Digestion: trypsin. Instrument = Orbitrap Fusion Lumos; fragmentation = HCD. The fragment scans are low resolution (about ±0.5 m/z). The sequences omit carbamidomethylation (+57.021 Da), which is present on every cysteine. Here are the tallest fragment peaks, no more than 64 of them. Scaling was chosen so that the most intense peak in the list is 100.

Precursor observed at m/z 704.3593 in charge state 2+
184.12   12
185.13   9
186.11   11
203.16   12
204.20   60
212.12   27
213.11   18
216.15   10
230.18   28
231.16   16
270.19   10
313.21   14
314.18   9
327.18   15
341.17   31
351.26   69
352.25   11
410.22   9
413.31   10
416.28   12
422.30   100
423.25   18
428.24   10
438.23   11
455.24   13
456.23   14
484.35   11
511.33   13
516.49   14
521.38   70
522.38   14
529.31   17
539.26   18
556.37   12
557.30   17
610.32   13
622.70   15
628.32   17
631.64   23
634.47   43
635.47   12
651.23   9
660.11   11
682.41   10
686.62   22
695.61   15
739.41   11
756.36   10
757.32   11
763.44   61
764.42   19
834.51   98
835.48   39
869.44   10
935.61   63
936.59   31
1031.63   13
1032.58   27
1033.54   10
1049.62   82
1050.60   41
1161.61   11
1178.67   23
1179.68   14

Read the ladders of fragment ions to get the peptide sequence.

Neutral precursor mass: 1406.704 Da, from m/z 704.3593 at charge 2+.

y-ion ladder, read starting at the C-terminus, from H2O plus a proton (19.018):
y2 204.20: +185.18 = perhaps A + N, or G + K/Q (order unknown)
y3 351.26: +147.06 = F
y4 422.30: +71.04 = A
y5 521.38: +99.08 = V
y6 634.47: +113.09 = L/I
y7 763.44: +128.97 = E
y8 834.51: +71.07 = A
y9 935.61: +101.10 = T
y10 1049.62: +114.01 = N
y11 1178.67: +129.05 = E
From the end of the y ladder to the whole peptide (MH+): 229.04 = perhaps D + N, or K/Q + T (order unknown)

Partial sequence: <229.04>ENTAELVAF<185.18>. Read L as L or I.

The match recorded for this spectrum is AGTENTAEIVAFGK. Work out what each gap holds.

- AGT: calculated 229.106, observed 229.04
- GK: calculated 185.116, observed 185.18
Total: 1406.704 Da calculated, 1406.704 Da from the precursor.

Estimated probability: 99%
Peak annotations:
  186.11 y2-H2O+
  204.20 y2+
  212.12 b3-H2O+
  230.18 b3+
  341.17 b4-H2O+
  351.26 y3+
  352.25 y3+ M+1
  422.30 y4+
  423.25 y4+ M+1
  455.24 b5-H2O+
  456.23 b5-NH3+
  521.38 y5+
  522.38 y5+ M+1
  556.37 b6-H2O+
  557.30 b6-NH3+
  628.32 b7-NH3+
  634.47 y6+
  635.47 y6+ M+1
  695.61 precursor-H2O++
  756.36 b8-H2O+
  757.32 b8-NH3+
  763.44 y7+
  764.42 y7+ M+1
  834.51 y8+
  835.48 y8+ M+1
  869.44 b9-H2O+
  935.61 y9+
  936.59 y9+ M+1
  1031.63 y10-H2O+
  1032.58 y10-NH3+
  1033.54 y10-NH3+ M+1
  1049.62 y10+
  1050.60 y10+ M+1
  1161.61 y11-NH3+
  1178.67 y11+
  1179.68 y11+ M+1